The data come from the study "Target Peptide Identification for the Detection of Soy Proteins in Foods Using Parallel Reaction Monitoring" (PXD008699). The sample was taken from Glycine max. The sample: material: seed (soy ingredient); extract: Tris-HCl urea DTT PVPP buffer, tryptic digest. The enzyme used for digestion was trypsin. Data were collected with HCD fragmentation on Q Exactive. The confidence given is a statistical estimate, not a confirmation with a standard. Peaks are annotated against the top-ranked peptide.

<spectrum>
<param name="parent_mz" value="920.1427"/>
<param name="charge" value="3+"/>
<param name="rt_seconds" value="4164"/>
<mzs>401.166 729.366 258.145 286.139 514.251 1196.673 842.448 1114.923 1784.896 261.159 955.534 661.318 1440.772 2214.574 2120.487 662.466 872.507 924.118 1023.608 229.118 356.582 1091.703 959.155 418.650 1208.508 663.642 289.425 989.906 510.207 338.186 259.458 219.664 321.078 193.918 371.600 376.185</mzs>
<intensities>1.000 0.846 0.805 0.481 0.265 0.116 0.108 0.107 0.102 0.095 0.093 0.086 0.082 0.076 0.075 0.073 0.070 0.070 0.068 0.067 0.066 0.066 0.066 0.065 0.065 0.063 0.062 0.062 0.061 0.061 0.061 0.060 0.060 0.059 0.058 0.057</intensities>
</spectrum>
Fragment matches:
m/z 229.12: int LD
m/z 258.15: a2+
m/z 261.16: int IF
m/z 286.14: b2+
m/z 376.19: int DIF
m/z 401.17: b3+
m/z 514.25: b4+
m/z 661.32: b5+
m/z 729.37: y6+
m/z 842.45: y7+
m/z 955.53: y8+
m/z 1196.67: y11+
m/z 1784.90: y16+
Best match: [Carbamidomethyl]-DLDIFLSIVDMNEGALLLPHFNSK, probability 35%